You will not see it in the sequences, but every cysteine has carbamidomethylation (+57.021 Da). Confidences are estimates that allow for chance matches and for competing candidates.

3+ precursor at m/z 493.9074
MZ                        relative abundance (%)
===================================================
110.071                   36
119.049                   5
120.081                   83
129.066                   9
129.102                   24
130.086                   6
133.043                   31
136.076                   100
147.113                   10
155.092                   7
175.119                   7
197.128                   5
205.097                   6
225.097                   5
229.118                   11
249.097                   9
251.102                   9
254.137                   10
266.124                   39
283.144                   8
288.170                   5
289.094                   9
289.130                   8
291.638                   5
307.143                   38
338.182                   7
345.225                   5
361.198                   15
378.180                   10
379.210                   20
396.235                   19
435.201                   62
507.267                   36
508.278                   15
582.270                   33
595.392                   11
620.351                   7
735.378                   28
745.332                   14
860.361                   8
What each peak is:
147.113,y1
307.143,y2
378.180,y3
435.201,y4
582.270,y5
291.638,y5++
745.332,y6
860.361,y7
266.124,b2
379.210,b3
507.267,b4
254.137,b4++
620.351,b5
735.378,b6
129.102,y1-H2O
130.086,y1-NH3
289.130,y2-H2O
249.097,b2-NH3
361.198,b3-H2O
129.066,internal GA
205.097,internal FG
229.118,internal LD
289.094,internal GAC
110.071,immonium H
120.081,immonium F
133.043,immonium C(cam)
136.076,immonium Y
Rank 1: HQLQLDYFGACK
Probability: 99%
Modifications: only the fixed ones
Calculated monoisotopic mass: 1478.6976 Da
Share of listed intensity explained: 86%
Bond coverage: 10 of 11
Protein match: SPARC-like protein 1 (SPARCL1, Q14515)
Protein positions: 499-510
Taxon: Homo sapiens
Order not fixed by the main ion series: H1-Q2

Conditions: The sample was prepared from Homo sapiens. The study characterises the normal human urinary proteome and endogenous peptidome as a reference for biomarker discovery. Urine from six healthy individuals was separated by ultrafiltration into a protein fraction and an endogenous peptide fraction, which were each fractionated and analysed by LC-MS/MS in duplicate injections. Recorded for this sample: material: urine; clinical group: healthy; extract: protein fraction (ultrafiltration retentate, digested); fraction: fraction 7-9; method: LC-MS/MS, Q Exactive. Fragmentation: HCD.